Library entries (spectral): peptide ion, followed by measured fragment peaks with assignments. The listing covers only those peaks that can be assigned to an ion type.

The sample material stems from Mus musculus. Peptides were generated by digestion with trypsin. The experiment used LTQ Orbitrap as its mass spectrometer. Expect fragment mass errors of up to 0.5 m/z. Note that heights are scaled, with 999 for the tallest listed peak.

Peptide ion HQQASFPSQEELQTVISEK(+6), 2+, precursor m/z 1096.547
369.12: 89 (y3)
376.17: 70 (b3-H2O)
482.41: 124 (y4)
664.34: 66 (y6-H2O)
681.43: 264 (b6-H2O)
699.44: 271 (b6)
700.47: 71 (b6 isotope)
810.47: 67 (y7)
923.50: 109 (y8)
1011.42: 74 (b9)
1028.33: 75 (y18^2)
1052.59: 107 (y9)
1087.51: 112 (prec-H2O^2)
1140.47: 69 (b10)
1181.81: 42 (y10)
1269.56: 96 (b11)
1396.85: 63 (y12)
1475.75: 74 (y13-H2O)
1493.88: 999 (y13)
1494.72: 490 (y13 isotope)
1510.59: 138 (b13)
1511.69: 66 (b13 isotope)
1593.79: 40 (b14-H2O)
1640.80: 217 (y14)
1641.72: 88 (y14 isotope)
1692.85: 58 (b15-H2O)
1710.74: 215 (b15)
1711.74: 143 (b15 isotope)
1727.94: 220 (y15)
1728.81: 145 (y15 isotope)
1798.71: 145 (y16)
1799.91: 143 (y16 isotope)
1823.88: 195 (b16)
1824.83: 151 (b16 isotope)
1910.03: 177 (y17-NH3)
1926.80: 106 (y17)
1927.74: 96 (y17 isotope)
Confidence in the match: 0.99

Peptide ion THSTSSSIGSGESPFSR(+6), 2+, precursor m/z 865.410
496.15: 84 (b5-H2O)
512.31: 136 (y4)
599.15: 673 (y5)
652.12: 66 (y13^2)
785.27: 245 (y7)
801.20: 266 (b8)
802.22: 54 (b8 isotope)
814.84: 146 (y16^2)
856.04: 447 (prec-H2O^2)
927.33: 74 (b10-H2O)
929.28: 999 (y9)
930.18: 166 (y9 isotope)
945.12: 83 (b10)
1042.22: 261 (y10)
1129.35: 238 (y11)
1131.36: 229 (b12)
1198.53: 82 (y12-H2O)
1216.39: 239 (y12)
1218.52: 138 (b13)
1303.45: 173 (y13)
1304.35: 74 (y13 isotope)
1404.57: 432 (y14)
1405.55: 148 (y14 isotope)
1462.42: 59 (b15)
1491.45: 675 (y15)
1492.45: 244 (y15 isotope)
Confidence in the match: 0.99

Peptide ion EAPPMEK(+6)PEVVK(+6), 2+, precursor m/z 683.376
574.55: 55 (y10-H2O^2)
577.39: 23 (y5)
583.31: 999 (y10^2)
618.84: 81 (y11^2)
674.26: 926 (prec-H2O^2)
711.52: 35 (y6)
1068.64: 44 (y9)
Confidence in the match: 0.99

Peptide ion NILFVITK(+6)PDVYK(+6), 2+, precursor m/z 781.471
341.17: 338 (b3)
488.18: 193 (b4 or y8^2)
537.81: 90 (y9^2)
559.43: 93 (a5)
570.32: 208 (b5-NH3)
587.35: 240 (b5)
627.34: 570 (y5)
628.40: 111 (y5 isotope)
668.06: 742 (y11^2)
683.37: 108 (b6-NH3)
700.37: 230 (b6)
761.49: 429 (y6)
772.66: 845 (prec-H2O^2)
801.40: 123 (b7)
862.50: 730 (y7)
863.47: 93 (y7 isotope)
957.61: 86 (y8-H2O)
975.61: 999 (y8)
976.60: 195 (y8 isotope)
1074.70: 678 (y9)
1075.63: 132 (y9 isotope)
1147.64: 201 (b10)
1221.64: 647 (y10)
1222.69: 110 (y10 isotope)
1246.62: 171 (b11)
1409.84: 85 (b12)
Confidence in the match: 0.99